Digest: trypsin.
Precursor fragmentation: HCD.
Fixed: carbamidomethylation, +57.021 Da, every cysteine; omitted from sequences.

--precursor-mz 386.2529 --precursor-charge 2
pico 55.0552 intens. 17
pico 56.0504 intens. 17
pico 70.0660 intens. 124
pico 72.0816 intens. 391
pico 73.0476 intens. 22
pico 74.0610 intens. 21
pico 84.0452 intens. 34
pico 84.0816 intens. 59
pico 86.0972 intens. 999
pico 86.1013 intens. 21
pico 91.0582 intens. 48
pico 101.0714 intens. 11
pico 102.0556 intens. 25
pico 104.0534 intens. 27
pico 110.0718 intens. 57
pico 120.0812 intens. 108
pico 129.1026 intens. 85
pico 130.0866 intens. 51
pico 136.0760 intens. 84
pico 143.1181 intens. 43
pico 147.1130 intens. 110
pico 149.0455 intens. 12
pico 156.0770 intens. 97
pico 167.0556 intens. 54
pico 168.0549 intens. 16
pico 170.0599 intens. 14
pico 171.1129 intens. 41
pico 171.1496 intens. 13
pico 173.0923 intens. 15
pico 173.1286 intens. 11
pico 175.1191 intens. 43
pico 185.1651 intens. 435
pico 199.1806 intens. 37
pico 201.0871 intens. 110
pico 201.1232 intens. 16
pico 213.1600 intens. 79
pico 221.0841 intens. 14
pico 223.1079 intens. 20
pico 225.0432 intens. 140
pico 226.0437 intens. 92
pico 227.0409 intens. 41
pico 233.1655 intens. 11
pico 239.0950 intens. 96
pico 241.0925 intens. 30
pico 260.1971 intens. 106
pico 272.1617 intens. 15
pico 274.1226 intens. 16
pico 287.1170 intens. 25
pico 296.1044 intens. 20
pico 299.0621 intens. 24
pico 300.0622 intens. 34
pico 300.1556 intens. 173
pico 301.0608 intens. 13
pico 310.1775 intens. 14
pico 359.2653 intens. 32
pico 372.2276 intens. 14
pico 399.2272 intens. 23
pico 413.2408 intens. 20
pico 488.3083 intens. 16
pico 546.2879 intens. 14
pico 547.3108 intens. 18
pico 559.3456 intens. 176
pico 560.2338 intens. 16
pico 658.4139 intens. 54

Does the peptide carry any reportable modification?
No.

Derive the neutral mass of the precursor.
The neutral mass is 770.491 Da, from (m/z − 1.00728) × 2.

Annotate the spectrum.
147.1130,y1
260.1971,y2
359.2653,y3
488.3083,y4
559.3456,y5
658.4139,y6
213.1600,b2
413.2408,b4
129.1026,y1-H2O
130.0866,y1-NH3
185.1651,a2
143.1181,int VA-CO
171.1129,int VA
173.0923,int AE-CO
201.0871,int AE
300.1556,int VAE
399.2272,int VAEV
72.0816,V immonium
84.0452,E-H2O immonium
84.0816,K-NH3 immonium
86.0972,L/I immonium
102.0556,E immonium

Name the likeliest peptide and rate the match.
LVAEVIK (near certain)

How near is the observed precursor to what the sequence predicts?
Using the theoretical m/z of 386.2524, one obtains an error of +1.4 ppm.